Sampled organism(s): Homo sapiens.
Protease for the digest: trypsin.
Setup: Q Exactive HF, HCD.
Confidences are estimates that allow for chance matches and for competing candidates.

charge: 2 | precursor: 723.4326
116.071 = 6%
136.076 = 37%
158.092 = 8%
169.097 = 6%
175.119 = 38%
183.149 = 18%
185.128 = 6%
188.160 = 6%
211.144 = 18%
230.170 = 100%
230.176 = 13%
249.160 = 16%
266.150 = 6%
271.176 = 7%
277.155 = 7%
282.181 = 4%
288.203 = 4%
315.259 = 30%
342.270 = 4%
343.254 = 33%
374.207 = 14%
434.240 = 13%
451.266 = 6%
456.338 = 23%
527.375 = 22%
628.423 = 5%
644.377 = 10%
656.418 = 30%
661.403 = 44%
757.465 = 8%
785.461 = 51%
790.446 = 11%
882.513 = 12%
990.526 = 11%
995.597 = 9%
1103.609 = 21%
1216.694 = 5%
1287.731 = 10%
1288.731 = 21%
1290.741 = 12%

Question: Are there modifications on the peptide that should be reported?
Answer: Yes. The peptide carries the following: a TMT 6/10/11-plex tag on the N-terminus.

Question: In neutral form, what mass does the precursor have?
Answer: 1444.851 Da, i.e. (m/z − 1.00728) × 2.

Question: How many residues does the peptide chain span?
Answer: The peptide is 10 residues long.

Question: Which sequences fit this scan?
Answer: (+229.16)-ILAEEPIYIR (confident, 99%)

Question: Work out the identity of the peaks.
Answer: 230.170 whole tag, 785.461 b5, 661.403 y5, 175.119 y1, 136.076 Imm-Y, 343.254 b1, 315.259 a1, 656.418 b4, 456.338 b2, 527.375 b3, 1103.609 y9, 211.144 internal PI, 183.149 internal PI-CO, 249.160 internal IY-CO, 374.207 internal PIY, 434.240 y3-NH3, 882.513 b6, 790.446 y6, 990.526 y8, 644.377 y5-NH3, 995.597 b7, 158.092 y1-NH3, 757.465 a5, 271.176 y2-NH3, 277.155 internal IY, 451.266 y3, 185.128 internal LA, 628.423 a4, 288.203 y2

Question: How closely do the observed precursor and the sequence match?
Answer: Calculated m/z: 723.4319; error: +1.0 ppm.